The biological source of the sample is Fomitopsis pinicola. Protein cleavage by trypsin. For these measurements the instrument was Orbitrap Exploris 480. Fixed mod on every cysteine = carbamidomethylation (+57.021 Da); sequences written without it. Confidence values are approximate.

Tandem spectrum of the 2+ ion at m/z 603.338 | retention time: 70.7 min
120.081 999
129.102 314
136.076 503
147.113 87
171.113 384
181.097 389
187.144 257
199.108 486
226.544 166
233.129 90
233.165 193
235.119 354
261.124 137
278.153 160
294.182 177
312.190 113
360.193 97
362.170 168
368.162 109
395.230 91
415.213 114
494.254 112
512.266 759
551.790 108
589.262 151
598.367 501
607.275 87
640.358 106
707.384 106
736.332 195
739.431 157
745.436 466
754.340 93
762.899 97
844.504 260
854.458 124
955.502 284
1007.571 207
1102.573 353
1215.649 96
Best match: TPYVFPVIGGR
Probability correct: 80%
Close rivals: something unlisted 20%
Observed mass: 1204.661 Da
What each peak is:
120.081 → immonium F
136.076 → immonium Y
171.113 → a_2
181.097 → b_2-H2O
199.108 → b_2
233.129 → internal PY-CO
261.124 → internal PY
360.193 → internal PYV
362.170 → b_3
598.367 → y_6
745.436 → y_7
844.504 → y_8
1007.571 → y_9